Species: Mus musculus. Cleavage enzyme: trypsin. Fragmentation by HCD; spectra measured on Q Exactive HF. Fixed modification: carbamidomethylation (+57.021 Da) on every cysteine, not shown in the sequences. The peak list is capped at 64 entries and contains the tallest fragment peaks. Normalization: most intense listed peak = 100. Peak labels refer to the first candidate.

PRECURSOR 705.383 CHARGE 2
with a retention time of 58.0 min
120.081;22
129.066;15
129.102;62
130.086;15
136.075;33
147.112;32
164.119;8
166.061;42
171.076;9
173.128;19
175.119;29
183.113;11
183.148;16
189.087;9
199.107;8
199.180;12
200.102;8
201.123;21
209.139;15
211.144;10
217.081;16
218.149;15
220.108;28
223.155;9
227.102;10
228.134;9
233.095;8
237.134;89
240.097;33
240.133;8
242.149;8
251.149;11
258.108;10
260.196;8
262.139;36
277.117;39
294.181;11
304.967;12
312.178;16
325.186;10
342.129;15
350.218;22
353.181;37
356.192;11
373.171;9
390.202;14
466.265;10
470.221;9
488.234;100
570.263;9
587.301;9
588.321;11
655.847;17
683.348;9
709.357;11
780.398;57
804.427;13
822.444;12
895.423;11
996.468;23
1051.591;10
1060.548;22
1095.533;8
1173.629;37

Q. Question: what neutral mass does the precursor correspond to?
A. From (m/z − 1.00728) × 2 we get 1408.751 Da.

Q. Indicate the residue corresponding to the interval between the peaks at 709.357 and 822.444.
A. Here the gap is 113.087, a match for leucine or isoleucine (L/I) with its residue mass of 113.084.

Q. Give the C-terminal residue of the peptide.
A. Lysine, i.e. K.

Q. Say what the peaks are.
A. 147.112 = y1; 218.149 = y2; 466.265 = y8(2+); 1060.548 = y9; 1173.629 = y10; 655.847 = y11(2+); 237.134 = b2; 350.218 = b3; 709.357 = b6; 822.444 = b7; 129.102 = y1-H2O; 130.086 = y1-NH3; 201.123 = y2-NH3; 804.427 = b7-H2O; 209.139 = a2

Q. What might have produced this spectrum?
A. VHLEETIEQLAK (near certain, 99%)

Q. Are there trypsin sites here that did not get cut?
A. None present.

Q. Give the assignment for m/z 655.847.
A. m/z 655.847 corresponds to y11(2+), i.e. the last 11 residues (HLEETIEQLAK), charge 2+.

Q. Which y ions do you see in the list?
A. y1, y2, y8, y9, y10 and y11.

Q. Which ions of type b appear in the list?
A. b2, b3, b6 and b7.